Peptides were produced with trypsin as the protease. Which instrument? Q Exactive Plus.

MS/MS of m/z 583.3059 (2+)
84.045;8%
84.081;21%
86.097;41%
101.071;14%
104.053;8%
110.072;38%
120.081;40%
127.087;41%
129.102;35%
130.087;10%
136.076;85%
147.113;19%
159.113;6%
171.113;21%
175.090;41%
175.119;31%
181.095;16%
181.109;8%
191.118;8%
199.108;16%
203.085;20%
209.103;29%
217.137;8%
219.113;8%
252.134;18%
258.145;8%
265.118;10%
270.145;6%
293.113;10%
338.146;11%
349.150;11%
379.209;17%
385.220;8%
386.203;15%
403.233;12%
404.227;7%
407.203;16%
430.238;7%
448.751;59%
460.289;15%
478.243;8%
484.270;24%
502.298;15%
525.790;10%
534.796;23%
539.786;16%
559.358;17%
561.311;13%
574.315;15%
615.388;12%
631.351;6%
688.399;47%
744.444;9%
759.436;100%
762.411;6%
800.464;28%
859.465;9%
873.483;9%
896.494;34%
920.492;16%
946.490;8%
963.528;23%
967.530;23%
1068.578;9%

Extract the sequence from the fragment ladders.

The precursor's neutral mass is 1164.597 Da, given m/z 583.3059 and charge 2+.

y ladder from the C-terminus, baseline water + proton = 19.018:
y1 147.113: +128.095 = K
y3 403.233: +256.120 = possibly Q + Q
y4 502.298: +99.065 = V
y5 615.388: +113.090 = L/I
y7 800.464: +185.076 = tentatively A + N, or G + Q, order unknown
y8 963.528: +163.064 = Y
Beyond the last y ion, up to the whole peptide (MH+): 202.08 = tentatively A + M, or C + V, or D + S, or T + T, order unknown

The steps fix [gap 202.08]Y[gap 185.076]LV[gap 256.120]K, where a mass stands for residues that they leave open. L is written for L/I.

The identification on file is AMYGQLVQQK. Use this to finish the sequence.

Gap 202.08 -> AM (202.078)
Gap 185.076 -> GQ (185.080)
Gap 256.120 -> QQ (256.117)
The peptide's calculated mass is 1164.596 Da.

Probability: 0.99
Assigned peaks: imm Q-NH3 = 84.045; imm K-NH3 = 84.081; imm L/I = 86.097; imm Q = 101.071; imm M = 104.053; y(1)-H2O+ = 129.102; y(1)-NH3+ = 130.087; imm Y = 136.076; y(1)+ = 147.113; a(2)+ = 175.090; b(2)+ = 203.085; y(2)-NH3+ = 258.145; internal YGQ = 349.150; y(3)-H2O+ = 385.220; y(3)-NH3+ = 386.203; y(3)+ = 403.233; y(4)+ = 502.298; y(5)+ = 615.388; y(7)+ = 800.464; y(8)+ = 963.528